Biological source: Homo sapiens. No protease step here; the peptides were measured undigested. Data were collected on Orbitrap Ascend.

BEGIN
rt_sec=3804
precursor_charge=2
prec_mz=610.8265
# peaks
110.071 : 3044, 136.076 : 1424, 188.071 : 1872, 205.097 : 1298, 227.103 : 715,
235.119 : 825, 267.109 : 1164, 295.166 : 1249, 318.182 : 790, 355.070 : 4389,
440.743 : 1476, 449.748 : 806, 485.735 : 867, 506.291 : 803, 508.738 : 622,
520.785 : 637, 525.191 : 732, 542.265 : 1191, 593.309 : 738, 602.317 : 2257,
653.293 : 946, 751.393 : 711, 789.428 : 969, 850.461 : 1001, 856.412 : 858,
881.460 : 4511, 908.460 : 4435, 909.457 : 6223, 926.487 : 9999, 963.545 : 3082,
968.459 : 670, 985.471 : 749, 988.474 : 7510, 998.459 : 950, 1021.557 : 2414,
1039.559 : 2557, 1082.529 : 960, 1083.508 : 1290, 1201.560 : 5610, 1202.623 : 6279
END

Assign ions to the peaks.
y2 +IY (295.166), y5 +RYH (751.393), y6 +V (850.461), y7 +L (963.545), b6 (789.428), b7 +H (926.487), b7-NH3 (909.457), b8-H2O (1021.557), precursor-NH3 2+ (602.317), immonium H (110.071), immonium Y (136.076)

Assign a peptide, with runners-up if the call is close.
1. QELVRYHIY - 0.99

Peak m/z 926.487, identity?
At m/z 926.487: b7, corresponding to the first 7 residues (QELVRYH), charge 1+.

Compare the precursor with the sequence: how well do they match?
Compared with the calculated m/z (610.8248), the error amounts to +2.9 ppm.

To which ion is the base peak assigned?
m/z 926.487 corresponds to b7, i.e. the first 7 residues (QELVRYH), charge 1+.